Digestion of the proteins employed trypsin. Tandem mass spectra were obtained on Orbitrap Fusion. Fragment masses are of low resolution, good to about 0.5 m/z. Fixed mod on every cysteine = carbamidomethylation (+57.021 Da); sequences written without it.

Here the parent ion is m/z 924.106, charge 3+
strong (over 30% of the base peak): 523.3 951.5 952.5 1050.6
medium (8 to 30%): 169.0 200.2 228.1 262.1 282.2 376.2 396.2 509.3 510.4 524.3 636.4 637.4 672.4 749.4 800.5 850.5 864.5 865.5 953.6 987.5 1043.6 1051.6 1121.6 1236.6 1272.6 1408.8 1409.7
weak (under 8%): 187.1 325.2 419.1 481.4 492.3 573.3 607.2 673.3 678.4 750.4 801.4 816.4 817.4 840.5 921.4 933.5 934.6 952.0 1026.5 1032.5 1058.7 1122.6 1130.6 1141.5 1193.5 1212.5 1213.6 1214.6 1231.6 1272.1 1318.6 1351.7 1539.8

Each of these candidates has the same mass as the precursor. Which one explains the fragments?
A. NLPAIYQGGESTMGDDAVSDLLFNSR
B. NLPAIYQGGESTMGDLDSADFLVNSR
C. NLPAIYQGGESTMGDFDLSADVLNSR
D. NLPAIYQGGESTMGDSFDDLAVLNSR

(A)

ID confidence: 0.99
Annotation: 262.1 y2 | 376.2 y3 | 523.3 y4 | 636.4 y5 | 749.4 y6 | 864.5 y7 | 951.5 y8 | 1050.6 y9 | 1121.6 y10 | 1236.6 y11 | 1351.7 y12 | 1408.8 y13 | 1539.8 y14 | 1272.1 y24^2 | 228.1 b2 | 325.2 b3 | 396.2 b4 | 509.3 b5 | 672.4 b6 | 800.5 b7 | 1043.6 b10 | 1130.6 b11 | 1231.6 b12 | 933.5 y8-18 | 934.6 y8-17 | 492.3 b5-17 | 840.5 b8-17 | 1026.5 b10-17 | 1213.6 b12-18 | 816.4 b16-18^2 | 200.2 a2 | 481.4 a5 | 510.4 b5 iso1 | 524.3 y4 iso1 | 637.4 y5 iso1 | 673.3 b6 iso1 | 750.4 y6 iso1 | 865.5 y7 iso1 | 1051.6 y9 iso1 | 1214.6 b12-18 iso1 | 1409.7 y13 iso1